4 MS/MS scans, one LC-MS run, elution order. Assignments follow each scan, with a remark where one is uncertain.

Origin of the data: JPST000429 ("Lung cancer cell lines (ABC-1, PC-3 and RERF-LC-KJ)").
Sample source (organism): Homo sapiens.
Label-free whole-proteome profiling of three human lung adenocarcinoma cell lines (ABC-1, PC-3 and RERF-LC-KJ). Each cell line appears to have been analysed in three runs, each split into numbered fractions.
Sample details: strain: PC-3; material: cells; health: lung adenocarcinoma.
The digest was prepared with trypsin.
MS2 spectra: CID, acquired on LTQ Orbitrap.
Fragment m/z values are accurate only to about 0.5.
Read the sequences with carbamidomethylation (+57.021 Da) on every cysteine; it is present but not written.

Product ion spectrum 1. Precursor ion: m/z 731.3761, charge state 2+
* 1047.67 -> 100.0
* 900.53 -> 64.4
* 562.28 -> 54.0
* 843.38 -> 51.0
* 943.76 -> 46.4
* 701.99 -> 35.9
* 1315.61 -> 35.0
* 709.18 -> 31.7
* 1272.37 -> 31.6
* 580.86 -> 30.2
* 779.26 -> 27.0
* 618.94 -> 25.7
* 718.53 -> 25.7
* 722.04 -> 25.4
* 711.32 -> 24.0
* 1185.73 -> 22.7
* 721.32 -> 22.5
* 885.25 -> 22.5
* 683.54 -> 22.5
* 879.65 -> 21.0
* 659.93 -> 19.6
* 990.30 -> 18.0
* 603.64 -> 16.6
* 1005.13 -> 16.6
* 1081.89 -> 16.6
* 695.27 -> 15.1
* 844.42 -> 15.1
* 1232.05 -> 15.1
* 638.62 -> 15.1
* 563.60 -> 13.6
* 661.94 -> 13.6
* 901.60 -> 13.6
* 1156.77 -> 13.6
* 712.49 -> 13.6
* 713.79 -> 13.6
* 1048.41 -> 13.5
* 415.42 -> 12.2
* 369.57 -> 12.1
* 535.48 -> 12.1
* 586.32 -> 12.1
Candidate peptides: {"[+43.0058]-EEIFGPVQQIMK": "90%"}
Mass error: +2.9 ppm
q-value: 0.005
Observed mass: 1460.738 Da
Order taken from the database: E1-E2, P6-M11
Matched peaks:
415.42	b(3)
562.28	b(4)
580.86	y(10)^2
843.38	y(7)
844.42	y(7) iso1
900.53	y(8)
901.60	y(8) iso1
1047.67	y(9)
1315.61	b(11)

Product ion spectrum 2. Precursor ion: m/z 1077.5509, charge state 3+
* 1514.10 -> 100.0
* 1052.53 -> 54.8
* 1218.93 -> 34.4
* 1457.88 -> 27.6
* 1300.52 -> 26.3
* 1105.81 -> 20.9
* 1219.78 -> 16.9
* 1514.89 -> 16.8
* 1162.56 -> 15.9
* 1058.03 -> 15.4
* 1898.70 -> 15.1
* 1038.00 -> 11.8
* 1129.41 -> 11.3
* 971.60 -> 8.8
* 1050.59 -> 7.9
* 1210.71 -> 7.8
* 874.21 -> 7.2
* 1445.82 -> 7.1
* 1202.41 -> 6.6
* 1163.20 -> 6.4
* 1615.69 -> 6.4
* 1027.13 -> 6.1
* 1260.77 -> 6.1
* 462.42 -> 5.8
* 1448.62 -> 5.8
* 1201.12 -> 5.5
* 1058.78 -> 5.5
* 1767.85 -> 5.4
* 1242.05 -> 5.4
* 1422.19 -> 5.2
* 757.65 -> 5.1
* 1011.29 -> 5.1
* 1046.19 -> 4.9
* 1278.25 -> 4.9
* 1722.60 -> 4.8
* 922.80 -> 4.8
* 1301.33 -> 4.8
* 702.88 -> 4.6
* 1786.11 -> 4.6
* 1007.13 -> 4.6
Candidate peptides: {"[+43.0058]-NKDQEVNFQEYVTFLGALALIYNEALKG": "30%"}
Observed mass: 3229.631 Da
Matched peaks:
1052.53	b(27)^3
1105.81	b(19)^2
1129.41	b(9)-NH3
1162.56	b(20)^2
1218.93	b(21)^2
1278.25	y(23)-H2O^2
1300.52	b(22)^2
1422.19	b(24)^2
1445.82	y(14)
1448.62	b(25)-H2O^2
1457.88	b(25)^2
1514.10	b(26)^2
1767.85	b(14)-H2O
1898.70	b(15)

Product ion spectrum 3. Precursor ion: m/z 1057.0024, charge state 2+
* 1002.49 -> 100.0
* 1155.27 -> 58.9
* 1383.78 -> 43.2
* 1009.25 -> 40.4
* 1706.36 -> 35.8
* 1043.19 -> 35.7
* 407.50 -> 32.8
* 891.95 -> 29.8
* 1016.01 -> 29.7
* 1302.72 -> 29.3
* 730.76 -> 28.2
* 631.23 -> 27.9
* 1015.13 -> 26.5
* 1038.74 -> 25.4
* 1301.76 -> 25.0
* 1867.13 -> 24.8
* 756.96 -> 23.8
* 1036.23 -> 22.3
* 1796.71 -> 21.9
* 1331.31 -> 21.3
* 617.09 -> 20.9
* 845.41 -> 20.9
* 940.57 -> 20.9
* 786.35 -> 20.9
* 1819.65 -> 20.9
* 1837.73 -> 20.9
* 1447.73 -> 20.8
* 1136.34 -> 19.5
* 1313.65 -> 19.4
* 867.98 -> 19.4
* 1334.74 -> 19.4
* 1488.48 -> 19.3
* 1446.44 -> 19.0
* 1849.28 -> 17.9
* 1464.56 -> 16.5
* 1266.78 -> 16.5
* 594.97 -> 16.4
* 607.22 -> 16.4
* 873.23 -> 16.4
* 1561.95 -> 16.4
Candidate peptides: {"[+43.0058]-VIFDIVDLCTTWEAMEK": "40%"}
Observed mass: 2111.990 Da
Matched peaks:
407.50	y(3)
607.22	y(5)
631.23	b(5)
845.41	b(7)
940.57	b(8)-H2O
1155.27	y(9)
1302.72	b(11)-H2O
1383.78	y(11)
1464.56	y(12)-H2O
1488.48	b(12)-H2O
1819.65	b(15)-H2O
1837.73	b(15)

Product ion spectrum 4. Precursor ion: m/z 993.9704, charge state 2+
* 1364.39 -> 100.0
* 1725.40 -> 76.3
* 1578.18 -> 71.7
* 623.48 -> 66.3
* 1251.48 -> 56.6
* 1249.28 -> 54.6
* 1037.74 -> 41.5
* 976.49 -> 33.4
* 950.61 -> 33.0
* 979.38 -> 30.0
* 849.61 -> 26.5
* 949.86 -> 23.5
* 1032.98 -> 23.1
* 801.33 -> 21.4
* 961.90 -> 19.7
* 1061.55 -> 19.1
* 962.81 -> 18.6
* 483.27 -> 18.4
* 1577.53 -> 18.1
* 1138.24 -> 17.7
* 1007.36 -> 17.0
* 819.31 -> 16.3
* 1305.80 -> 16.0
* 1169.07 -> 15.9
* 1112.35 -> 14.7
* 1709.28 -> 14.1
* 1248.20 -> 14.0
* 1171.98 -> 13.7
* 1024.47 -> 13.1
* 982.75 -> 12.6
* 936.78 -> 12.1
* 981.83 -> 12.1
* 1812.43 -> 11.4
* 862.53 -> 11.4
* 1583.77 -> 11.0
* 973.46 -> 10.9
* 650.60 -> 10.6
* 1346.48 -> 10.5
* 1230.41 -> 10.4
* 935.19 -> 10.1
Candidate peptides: {"[+43.0058]-MTELETAMGMIIDVFSR": "90%"}
Mass error: +0.1 ppm
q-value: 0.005
Observed mass: 1985.926 Da
Order taken from the database: M1-A7, D13-R17
Matched peaks:
623.48	y(5)
801.33	b(7)-H2O
819.31	b(7)
849.61	y(7)
950.61	b(8)
1007.36	b(9)
1037.74	y(9)
1138.24	b(10)
1251.48	b(11)
1346.48	b(12)-H2O
1364.39	b(12)